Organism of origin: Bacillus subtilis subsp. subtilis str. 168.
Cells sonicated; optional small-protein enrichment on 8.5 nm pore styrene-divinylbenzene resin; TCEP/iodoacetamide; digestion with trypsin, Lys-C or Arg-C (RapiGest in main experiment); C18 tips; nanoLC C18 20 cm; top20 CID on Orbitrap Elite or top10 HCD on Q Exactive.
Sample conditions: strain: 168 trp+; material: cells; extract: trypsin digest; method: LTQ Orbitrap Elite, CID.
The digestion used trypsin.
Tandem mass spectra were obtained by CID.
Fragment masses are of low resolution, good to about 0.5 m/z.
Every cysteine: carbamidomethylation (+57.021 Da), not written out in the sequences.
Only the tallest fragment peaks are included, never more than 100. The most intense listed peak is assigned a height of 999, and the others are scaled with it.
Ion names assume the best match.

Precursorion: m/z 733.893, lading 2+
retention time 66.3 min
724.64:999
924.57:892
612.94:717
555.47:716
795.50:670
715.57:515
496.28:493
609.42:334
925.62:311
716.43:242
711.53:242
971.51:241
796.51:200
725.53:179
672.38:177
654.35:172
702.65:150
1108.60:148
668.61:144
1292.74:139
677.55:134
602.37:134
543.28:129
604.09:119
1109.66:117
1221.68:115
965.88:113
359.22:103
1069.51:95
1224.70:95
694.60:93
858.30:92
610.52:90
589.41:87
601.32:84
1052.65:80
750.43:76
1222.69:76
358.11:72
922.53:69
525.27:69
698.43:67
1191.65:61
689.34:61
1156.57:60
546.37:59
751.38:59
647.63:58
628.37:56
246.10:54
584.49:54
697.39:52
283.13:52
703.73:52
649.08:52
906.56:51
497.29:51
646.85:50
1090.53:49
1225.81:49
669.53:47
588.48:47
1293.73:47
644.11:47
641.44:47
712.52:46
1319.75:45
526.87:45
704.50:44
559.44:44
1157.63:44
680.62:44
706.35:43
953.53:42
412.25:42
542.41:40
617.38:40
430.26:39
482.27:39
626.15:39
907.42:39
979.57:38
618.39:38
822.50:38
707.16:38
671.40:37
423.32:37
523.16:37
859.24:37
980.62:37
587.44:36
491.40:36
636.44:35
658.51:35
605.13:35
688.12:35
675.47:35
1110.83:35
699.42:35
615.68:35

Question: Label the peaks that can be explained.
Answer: {"246.10": "y2", "358.11": "b3", "359.22": "y3", "496.28": "y4", "497.29": "y4 isotope", "525.27": "b5-H2O", "526.87": "y8++", "543.28": "b5", "555.47": "y9++", "604.09": "y10-H2O++", "609.42": "y5", "610.52": "y5 isotope", "612.94": "y10++", "654.35": "b6-H2O", "668.61": "y11-H2O++", "672.38": "b6", "677.55": "y11++", "724.64": "parent-H2O++", "795.50": "y6", "796.51": "y6 isotope", "858.30": "b7", "859.24": "b7 isotope", "906.56": "y7-H2O", "924.57": "y7", "925.62": "y7 isotope", "953.53": "b8-H2O", "971.51": "b8", "1052.65": "y8", "1090.53": "b9-H2O", "1108.60": "b9", "1109.66": "y9", "1110.83": "y9 isotope", "1221.68": "b10", "1222.69": "b10 isotope", "1224.70": "y10", "1225.81": "y10 isotope", "1292.74": "b11", "1293.73": "b11 isotope"}

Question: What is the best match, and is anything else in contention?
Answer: LEDGKEWLHIAR - very strong, 99%

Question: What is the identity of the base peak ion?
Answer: m/z 724.64 = parent-H2O++; the whole peptide after loss of water.

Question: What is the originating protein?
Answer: 2-oxoglutarate dehydrogenase E1 component (odhA, P23129), residues 843 to 854.

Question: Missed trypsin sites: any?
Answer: Count: 1. Location: after K5.